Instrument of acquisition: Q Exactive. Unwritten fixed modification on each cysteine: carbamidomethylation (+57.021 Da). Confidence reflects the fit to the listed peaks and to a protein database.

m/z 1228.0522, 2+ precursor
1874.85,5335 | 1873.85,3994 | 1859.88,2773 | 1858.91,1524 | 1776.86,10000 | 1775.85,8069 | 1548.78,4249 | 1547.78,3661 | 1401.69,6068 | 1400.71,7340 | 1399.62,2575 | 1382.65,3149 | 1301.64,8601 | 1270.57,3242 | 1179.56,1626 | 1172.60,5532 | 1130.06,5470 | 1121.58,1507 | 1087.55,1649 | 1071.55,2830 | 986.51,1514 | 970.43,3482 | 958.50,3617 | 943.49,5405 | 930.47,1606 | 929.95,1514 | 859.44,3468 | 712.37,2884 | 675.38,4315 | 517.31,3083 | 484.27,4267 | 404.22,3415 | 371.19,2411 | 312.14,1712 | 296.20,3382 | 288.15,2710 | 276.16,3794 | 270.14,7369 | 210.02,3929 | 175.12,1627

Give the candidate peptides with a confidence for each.
STVLT(ph)PMFVETQAS(ph)QGTLQTR (prob. 0.85); else S(ph)TVLTPMFVETQAS(ph)QGTLQTR (prob. 0.05)

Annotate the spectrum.
175.12 -> y(1)+, 270.14 -> b(3)-H2O+, 276.16 -> y(2)+, 288.15 -> b(3)+, 404.22 -> y(3)+, 484.27 -> b(5)-H3PO4+, 517.31 -> y(4)+, 675.38 -> y(6)+, 712.37 -> b(7)-H3PO4+, 859.44 -> b(8)-H3PO4+, 943.49 -> y(9)-H3PO4+, 958.50 -> b(9)-H3PO4+, 970.43 -> y(8)+, 1071.55 -> y(10)-H3PO4+, 1087.55 -> b(10)-H3PO4+, 1172.60 -> y(11)-H3PO4+, 1270.57 -> y(11)+, 1301.64 -> y(12)-H3PO4+, 1399.62 -> y(12)+, 1400.71 -> y(13)-H3PO4+, 1547.78 -> y(14)-H3PO4+, 1548.78 -> y(14)-H3PO4+ 13C, 1873.85 -> y(16)+, 1874.85 -> y(16)+ 13C

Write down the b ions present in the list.
b3.

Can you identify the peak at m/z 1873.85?
The peak at m/z 1873.85 comes from y(16)+, that is, the last 16 residues (PMFVETQASQGTLQTR), charge 1+.

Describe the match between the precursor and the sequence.
The calculated m/z comes out at 1228.0524, for an error of -0.2 ppm.

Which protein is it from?
DNA-dependent protein kinase catalytic subunit (PRKDC, P78527), residues 2599 to 2619.